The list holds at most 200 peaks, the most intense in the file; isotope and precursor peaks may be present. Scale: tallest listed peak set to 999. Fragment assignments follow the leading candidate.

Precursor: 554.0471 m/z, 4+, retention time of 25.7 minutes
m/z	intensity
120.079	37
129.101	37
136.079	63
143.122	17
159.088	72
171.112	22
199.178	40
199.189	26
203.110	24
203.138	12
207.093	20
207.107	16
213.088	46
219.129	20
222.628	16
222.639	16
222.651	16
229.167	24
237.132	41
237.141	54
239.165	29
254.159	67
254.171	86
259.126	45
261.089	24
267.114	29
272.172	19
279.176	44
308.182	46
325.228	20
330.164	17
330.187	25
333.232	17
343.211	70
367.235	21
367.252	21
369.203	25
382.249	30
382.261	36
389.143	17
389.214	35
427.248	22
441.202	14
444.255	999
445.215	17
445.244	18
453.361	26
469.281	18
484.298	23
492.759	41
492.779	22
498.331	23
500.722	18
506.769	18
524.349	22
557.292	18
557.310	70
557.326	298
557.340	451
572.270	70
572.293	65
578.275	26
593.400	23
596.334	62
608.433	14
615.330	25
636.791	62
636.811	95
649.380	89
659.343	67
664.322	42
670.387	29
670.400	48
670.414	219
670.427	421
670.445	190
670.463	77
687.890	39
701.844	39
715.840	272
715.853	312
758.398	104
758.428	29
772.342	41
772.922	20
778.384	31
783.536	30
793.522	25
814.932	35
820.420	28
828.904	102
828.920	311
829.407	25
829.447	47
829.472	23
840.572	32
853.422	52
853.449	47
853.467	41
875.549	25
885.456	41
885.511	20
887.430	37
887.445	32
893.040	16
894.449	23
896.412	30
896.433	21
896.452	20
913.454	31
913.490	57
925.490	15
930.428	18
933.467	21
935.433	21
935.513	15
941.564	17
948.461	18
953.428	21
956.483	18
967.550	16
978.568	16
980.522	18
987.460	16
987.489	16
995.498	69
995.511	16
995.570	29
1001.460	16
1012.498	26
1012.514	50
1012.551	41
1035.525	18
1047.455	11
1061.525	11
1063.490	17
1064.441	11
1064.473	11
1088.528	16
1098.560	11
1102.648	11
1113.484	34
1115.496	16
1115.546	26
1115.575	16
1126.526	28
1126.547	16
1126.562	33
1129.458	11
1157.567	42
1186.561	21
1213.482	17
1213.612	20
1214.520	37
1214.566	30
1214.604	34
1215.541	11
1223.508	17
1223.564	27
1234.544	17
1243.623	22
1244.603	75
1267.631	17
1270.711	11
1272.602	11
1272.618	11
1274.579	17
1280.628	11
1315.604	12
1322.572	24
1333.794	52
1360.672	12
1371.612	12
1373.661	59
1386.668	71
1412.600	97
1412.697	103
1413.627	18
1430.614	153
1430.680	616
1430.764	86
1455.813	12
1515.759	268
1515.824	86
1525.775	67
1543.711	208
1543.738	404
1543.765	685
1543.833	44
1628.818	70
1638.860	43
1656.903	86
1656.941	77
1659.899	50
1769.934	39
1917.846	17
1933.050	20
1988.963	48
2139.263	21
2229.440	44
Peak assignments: 444.255 y4+ | 222.628 y4++ | 557.340 y5+ +L | 279.176 y5++ | 670.427 y6+ +L | 783.536 y7+ +L | 941.564 y9+ +TG | 980.522 y17++ | 254.159 b2+ +RP | 596.334 b5+ +ARD | 913.454 b7+ +MW | 1012.514 b8+ +V | 506.769 b8++ | 572.270 b9++ +M | 1272.602 b10+ +E | 636.811 b10++ | 1373.661 b11+ +T | 1430.680 b12+ +G | 715.840 b12++ | 1543.738 b13+ +L | 1656.903 b14+ +L | 828.920 b14++ | 1769.934 b15+ +L | 885.456 b15++ | 330.187 y3-NH3+ | 427.248 y4-NH3+ | 237.132 b2-NH3+ | 308.182 b3-NH3+ | 896.412 b7-NH3+ | 995.498 b8-NH3+ | 1126.526 b9-NH3+ | 1412.697 b12-H2O+ | 1413.627 b12-NH3+ | 1525.775 b13-H2O+ | 1638.860 b14-H2O+ | 820.420 b14-NH3++ | 925.490 b16-NH3++ | 1244.603 a10+ | 1515.759 a13+ | 143.122 int. GL-CO | 171.112 int. GL | 261.089 int. ME | 367.252 int. LPR
Matches:
- RPARDMWVMETGLLLPRAT [99%]
Elemental formula: C97H161N29O26S2 | Error: -0.7 ppm | Stretches of unproven order: R1-P2, A3-D5, M6-W7, P16-T19

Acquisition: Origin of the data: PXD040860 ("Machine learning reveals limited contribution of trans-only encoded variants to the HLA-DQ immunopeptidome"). The material is from Homo sapiens. Recorded for this sample: run type: fraction series; strain: IHW09004; material: HLA-homozygous B lymphoblastoid cells; medium: RPMI with 15% fetal bovine serum and sodium pyruvate; extract: HLA-DQ-bound peptides (SPVL3 antibody affinity eluate); fraction: RP-HPLC fraction 25. Prep note: protease digestion skipped. Spectrometer: TripleTOF 5600.